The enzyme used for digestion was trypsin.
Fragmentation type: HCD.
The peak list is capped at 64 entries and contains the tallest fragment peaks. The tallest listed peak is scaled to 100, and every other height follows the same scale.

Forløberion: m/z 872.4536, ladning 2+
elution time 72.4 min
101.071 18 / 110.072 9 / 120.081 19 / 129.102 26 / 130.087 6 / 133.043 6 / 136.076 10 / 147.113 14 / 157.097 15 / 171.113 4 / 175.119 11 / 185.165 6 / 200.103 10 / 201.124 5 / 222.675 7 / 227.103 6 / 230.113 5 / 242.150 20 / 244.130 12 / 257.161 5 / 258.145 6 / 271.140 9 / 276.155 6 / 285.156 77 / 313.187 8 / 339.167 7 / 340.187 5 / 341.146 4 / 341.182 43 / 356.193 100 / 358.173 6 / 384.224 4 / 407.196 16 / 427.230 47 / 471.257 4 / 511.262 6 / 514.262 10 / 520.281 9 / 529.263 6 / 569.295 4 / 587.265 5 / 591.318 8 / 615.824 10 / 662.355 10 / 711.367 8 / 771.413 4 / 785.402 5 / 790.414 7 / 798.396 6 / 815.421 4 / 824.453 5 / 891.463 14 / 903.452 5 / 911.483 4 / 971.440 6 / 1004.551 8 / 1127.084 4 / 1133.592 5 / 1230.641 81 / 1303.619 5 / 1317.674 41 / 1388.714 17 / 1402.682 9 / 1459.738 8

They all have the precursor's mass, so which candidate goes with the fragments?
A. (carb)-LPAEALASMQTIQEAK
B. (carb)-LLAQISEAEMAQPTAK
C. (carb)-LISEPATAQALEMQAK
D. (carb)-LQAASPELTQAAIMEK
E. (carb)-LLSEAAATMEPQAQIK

D ((carb)-LQAASPELTQAAIMEK). Matched fragment ions of the b and y series: 2 for A, 2 for B, 3 for C, 20 for D and 2 for E.

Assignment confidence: almost certain, 99%
Interpreted peaks:
101.07 Q immonium
129.10 a1
130.09 y1-NH3
147.11 y1
157.10 b1
200.10 int(QA)
227.10 int(PE)
230.11 int(TQ)
257.16 a2
258.15 y2-H2O
271.14 int(QAA)
276.16 y2
285.16 b2
339.17 b3-NH3
340.19 int(PEL)
356.19 b3
358.17 int(QAAS)
384.22 int(QAAI)
407.20 y3
427.23 b4
514.26 b5
520.28 y4
569.30 int(PELTQ)
591.32 y5
615.82 y11(2+)
662.36 y6
785.40 y15-H2O(2+)
790.41 y7
891.46 y8
1004.55 y9
1133.59 y10
1230.64 y11
1317.67 y12
1388.71 y13
1459.74 y14